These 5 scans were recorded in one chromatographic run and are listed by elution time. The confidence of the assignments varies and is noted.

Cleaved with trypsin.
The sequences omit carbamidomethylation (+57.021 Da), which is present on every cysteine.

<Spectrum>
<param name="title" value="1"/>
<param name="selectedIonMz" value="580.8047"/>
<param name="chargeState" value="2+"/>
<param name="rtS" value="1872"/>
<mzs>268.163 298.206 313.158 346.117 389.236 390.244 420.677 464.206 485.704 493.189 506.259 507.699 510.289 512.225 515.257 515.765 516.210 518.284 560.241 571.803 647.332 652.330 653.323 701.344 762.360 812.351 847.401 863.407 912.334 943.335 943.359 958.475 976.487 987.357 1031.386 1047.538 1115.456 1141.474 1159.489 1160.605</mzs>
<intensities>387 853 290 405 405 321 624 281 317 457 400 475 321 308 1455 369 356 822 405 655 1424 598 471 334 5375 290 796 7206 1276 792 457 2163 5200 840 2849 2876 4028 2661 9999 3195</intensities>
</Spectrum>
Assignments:
y4 518.284
y5 +E 647.332
y6 +D 762.360
y7 +T 863.407
y8 +L 976.487
y9 +A 1047.538
y8-18 958.475
y9-18^2 515.257
p-18^2 571.803
p 1160.605
Suggested sequence: IALTDEEITR (98%)

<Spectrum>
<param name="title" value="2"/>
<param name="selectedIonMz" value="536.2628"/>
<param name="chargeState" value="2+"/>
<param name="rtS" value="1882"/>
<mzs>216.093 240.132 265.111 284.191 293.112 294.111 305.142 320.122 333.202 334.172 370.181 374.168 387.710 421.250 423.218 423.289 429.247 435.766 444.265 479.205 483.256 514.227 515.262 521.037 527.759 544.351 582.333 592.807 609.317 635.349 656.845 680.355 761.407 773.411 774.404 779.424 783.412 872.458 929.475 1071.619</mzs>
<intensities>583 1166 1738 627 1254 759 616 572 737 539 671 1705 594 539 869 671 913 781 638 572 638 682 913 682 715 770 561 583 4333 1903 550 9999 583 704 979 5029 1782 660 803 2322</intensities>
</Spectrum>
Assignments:
y3 +FEK 423.218
y5 +SV 609.317
y6 +A 680.355
y7 +V 779.424
b2 +EY 293.112
y7-18 761.407
b3-18 374.168
p-17^2 527.759
YVA internal 334.172
Suggested sequence: EYVASVFEK (75%)

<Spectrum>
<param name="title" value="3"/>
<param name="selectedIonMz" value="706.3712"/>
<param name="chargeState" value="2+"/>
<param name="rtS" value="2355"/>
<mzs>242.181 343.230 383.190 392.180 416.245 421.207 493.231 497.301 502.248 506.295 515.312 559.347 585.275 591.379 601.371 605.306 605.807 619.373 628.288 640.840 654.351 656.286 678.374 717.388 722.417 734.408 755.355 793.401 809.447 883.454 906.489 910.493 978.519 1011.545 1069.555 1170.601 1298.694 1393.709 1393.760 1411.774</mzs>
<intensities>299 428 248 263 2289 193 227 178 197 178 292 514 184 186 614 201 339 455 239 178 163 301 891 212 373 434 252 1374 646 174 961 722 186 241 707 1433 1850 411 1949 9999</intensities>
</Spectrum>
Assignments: no ion series assigned
Suggested sequence: none found

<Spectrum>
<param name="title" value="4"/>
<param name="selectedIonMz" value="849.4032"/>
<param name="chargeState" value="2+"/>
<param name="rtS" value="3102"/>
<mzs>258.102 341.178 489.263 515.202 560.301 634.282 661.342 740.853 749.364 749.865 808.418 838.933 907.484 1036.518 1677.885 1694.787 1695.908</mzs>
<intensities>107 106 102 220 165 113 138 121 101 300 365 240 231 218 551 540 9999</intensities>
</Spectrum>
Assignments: no ion series assigned
Suggested sequence: unidentified

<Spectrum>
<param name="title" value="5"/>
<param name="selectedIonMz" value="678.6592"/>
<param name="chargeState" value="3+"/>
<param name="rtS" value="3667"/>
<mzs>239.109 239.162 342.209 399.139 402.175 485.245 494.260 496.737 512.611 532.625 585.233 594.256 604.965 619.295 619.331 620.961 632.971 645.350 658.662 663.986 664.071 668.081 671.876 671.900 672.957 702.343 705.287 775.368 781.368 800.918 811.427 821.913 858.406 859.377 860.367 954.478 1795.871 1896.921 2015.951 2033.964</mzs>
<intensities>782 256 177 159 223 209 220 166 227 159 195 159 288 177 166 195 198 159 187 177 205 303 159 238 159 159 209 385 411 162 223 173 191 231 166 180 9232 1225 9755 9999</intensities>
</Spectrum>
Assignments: no ion series assigned
Suggested sequence: unidentified